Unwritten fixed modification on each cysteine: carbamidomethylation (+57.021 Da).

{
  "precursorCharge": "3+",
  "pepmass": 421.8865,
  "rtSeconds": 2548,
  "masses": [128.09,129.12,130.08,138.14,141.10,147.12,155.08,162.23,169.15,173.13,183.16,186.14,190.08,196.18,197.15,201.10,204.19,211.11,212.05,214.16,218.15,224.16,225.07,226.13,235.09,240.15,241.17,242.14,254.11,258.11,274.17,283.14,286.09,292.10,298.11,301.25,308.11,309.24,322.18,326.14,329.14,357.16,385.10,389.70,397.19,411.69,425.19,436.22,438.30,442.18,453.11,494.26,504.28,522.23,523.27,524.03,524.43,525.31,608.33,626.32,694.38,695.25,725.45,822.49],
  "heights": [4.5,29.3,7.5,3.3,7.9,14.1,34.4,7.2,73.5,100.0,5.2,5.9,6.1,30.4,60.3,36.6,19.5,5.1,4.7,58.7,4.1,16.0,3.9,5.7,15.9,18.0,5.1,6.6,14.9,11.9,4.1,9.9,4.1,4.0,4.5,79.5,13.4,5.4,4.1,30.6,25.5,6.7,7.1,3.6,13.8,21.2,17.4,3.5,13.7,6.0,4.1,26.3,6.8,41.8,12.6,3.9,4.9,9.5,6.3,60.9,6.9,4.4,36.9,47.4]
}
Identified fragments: y1 (147.12), y2 (204.19), y3 (301.25), y4 (438.30), y6 (626.32), y7 (725.45), y8 (822.49), y8²⁺ (411.69), b2 (201.10), b3 (329.14), b4 (442.18), y1-H2O (129.12), y2-H2O (186.14), y3-H2O (283.14), b2-H2O (183.16), b4-NH3 (425.19), a2 (173.13)
Match: AEQLPVGMHPGK
Confidence: 99%
Alternative assignments: none
Modified residues: none; Elemental formula: C55H90N16O16S; Backbone bonds with an ion: 9 of 11; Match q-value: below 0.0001; Source protein: Uncharacterized protein (AB1Y20_002362, A0AB34JAW7); Protein's organism: Prymnesium parvum; Observed mass: 1262.638 Da; Order not fixed by the main ion series: A1-E2, G7-M8

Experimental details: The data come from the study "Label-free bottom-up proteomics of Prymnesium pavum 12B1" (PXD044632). The sample comes from Prymnesium parvum. The proteins underwent trypsin digestion. Acquisition: HCD on Orbitrap Fusion. Expect fragment mass errors of up to 0.5 m/z.